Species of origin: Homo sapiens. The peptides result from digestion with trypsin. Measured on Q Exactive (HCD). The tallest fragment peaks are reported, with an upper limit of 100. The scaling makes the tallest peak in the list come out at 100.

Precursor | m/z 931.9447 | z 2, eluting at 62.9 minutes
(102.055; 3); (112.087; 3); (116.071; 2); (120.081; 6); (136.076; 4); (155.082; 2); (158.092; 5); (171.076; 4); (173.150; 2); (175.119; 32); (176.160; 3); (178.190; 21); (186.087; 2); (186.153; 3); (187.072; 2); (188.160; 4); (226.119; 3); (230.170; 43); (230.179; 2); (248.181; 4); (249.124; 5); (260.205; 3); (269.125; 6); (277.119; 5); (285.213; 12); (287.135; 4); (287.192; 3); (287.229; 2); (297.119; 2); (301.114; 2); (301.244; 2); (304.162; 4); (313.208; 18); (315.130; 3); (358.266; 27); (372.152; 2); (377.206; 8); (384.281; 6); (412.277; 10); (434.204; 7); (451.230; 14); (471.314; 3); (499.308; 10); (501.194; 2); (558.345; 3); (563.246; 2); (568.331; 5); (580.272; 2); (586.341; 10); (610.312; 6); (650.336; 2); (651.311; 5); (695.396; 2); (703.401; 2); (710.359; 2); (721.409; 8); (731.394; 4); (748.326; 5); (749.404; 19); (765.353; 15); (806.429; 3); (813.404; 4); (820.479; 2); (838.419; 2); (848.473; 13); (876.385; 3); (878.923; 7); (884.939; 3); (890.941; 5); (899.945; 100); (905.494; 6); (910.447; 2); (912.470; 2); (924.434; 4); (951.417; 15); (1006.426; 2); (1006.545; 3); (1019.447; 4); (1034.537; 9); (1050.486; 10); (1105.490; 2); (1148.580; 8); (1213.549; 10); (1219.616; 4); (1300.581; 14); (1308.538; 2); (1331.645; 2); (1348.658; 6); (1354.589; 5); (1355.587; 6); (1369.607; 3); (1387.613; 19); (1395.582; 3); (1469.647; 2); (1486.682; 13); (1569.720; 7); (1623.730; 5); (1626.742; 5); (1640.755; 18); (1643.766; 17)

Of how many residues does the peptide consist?
14 amino acid residues.

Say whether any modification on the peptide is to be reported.
Yes. To report: a TMT 6/10/11-plex tag on the N-terminus and oxidation on M1.

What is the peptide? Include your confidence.
#1 (tmt)-M(ox)VSSYVGENAEFER | 0.99

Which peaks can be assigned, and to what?
102.055 (imm E) | 112.087 (imm R-NH3) | 120.081 (imm F) | 136.076 (imm Y) | 158.092 (y(1)-NH3) | 175.119 (y(1)) | 230.170 (intact tag) | 287.135 (y(2)-NH3) | 297.119 (int. ENA-H2O) | 301.114 (int. GEN) | 304.162 (y(2)) | 315.130 (int. ENA) | 372.152 (int. GENA) | 377.206 (b(1)) | 412.277 (b(2)-CH4SO) | 434.204 (y(3)-NH3) | 451.230 (y(3)) | 499.308 (b(3)-CH4SO) | 563.246 (y(4)-NH3) | 580.272 (y(4)) | 586.341 (b(4)-CH4SO) | 650.336 (b(4)) | 651.311 (y(5)) | 748.326 (y(6)-NH3) | 749.404 (b(5)-CH4SO) | 765.353 (y(6)) | 813.404 (b(5)) | 848.473 (b(6)-CH4SO) | 876.385 (y(7)-H2O) | 899.945 (precursor-CH4SO++) | 905.494 (b(7)-CH4SO) | 912.470 (b(6)) | 951.417 (y(8)) | 1034.537 (b(8)-CH4SO) | 1050.486 (y(9)) | 1148.580 (b(9)-CH4SO) | 1213.549 (y(10)) | 1219.616 (b(10)-CH4SO) | 1300.581 (y(11)) | 1348.658 (b(11)-CH4SO) | 1369.607 (y(12)-H2O) | 1387.613 (y(12)) | 1469.647 (y(13)-NH3) | 1486.682 (y(13))

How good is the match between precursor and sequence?
A theoretical m/z of 931.9432 puts the error at +1.6 ppm.

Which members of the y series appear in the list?
y1, y2, y3, y4, y5, y6, y8, y9, y10, y11, y12 and y13.

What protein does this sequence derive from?
Succinyl-CoA:3-ketoacid coenzyme A transferase 1, mitochondrial (OXCT1, P55809), residues 111 to 124.

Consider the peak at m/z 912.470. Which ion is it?
mz=912.470; ion=b(6); description=the first 6 residues (MVSSYV), charge 1+